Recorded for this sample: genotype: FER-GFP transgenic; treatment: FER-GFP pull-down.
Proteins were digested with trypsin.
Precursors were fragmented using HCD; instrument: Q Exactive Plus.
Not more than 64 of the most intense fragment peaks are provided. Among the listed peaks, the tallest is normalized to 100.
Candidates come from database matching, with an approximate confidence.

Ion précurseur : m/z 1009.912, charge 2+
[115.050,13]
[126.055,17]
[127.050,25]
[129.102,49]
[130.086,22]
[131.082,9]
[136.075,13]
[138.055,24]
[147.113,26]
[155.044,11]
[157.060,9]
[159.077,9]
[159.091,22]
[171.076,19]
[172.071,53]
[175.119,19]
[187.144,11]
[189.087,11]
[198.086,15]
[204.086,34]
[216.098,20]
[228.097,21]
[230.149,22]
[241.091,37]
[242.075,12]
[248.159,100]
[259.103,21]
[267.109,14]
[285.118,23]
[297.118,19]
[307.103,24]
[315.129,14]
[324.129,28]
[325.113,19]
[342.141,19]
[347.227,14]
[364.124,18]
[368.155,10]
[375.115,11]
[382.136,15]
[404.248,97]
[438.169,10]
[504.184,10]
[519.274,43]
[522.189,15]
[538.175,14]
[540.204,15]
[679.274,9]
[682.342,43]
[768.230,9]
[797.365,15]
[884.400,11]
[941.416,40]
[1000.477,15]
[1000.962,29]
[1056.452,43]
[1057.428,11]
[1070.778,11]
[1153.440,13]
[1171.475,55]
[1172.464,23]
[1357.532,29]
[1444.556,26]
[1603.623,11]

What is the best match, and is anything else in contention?
GNSTGGTSWDDGSDYDGVTK
P(correct): 0.99
Alternatives: nothing close

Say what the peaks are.
mz,ion
115.050,int(GG)
129.102,y1-H2O
130.086,y1-NH3
131.082,int(TG-CO)
136.075,imm(Y)
147.113,y1
155.044,b2-NH3
159.077,int(TG)
159.091,imm(W)
171.076,int(ST-H2O)
172.071,b2
189.087,int(ST)
198.086,int(TGG-H2O)
216.098,int(TGG)
230.149,y2-H2O
241.091,b3-H2O
242.075,b3-NH3
248.159,y2
259.103,b3
342.141,b4-H2O
347.227,y3
375.115,int(DDGS)
404.248,y4
519.274,y5
679.274,y12 2+
682.342,y6
797.365,y7
884.400,y8
941.416,y9
1056.452,y10
1171.475,y11
1357.532,y12

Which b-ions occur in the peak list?
b2 and b3.